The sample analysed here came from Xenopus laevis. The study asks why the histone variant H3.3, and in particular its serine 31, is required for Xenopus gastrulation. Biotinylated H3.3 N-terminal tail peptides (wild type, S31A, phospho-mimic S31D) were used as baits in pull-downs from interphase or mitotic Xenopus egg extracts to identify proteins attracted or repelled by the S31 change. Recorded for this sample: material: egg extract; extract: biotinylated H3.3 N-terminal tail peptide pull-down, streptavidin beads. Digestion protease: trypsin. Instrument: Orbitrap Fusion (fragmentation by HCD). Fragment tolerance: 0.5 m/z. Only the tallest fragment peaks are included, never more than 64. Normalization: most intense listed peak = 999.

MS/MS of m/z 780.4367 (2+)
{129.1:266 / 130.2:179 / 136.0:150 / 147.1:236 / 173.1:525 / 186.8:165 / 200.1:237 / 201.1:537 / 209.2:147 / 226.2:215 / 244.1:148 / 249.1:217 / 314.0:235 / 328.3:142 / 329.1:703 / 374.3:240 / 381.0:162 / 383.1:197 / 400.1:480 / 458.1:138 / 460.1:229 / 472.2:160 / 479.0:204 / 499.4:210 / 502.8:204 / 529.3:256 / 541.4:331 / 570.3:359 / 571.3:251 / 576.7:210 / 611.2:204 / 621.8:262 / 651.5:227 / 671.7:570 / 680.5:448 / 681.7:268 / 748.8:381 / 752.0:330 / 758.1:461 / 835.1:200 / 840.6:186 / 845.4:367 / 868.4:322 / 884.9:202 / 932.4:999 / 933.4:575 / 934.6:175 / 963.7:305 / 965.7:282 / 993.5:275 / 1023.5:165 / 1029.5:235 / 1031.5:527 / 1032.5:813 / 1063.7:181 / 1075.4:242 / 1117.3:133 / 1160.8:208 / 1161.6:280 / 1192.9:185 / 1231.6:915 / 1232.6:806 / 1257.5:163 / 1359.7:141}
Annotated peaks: y9 932.4 | y12 1231.6 | y12+i 1232.6 | b3 329.1 | y9+i 933.4 | b2 201.1 | y10 1031.5 | a2 173.1 | b4 400.1 | y13²⁺ 680.5 | y8 845.4 | y5 570.3 | y1-H2O 129.1 | b5 529.3 | y3 374.3 | y1 147.1 | b6-NH3 611.2 | b4-NH3 383.1 | y13 1359.7
Candidates, best first:
1. SLQAEVSSSTPVKVK [very strong]
Mods: none | Elemental formula: C67H118N18O24 | Calculated mass: 1558.8566 Da | Mass error: +1.4 ppm | Matched intensity: 44% | Cleavages seen: 9 of 14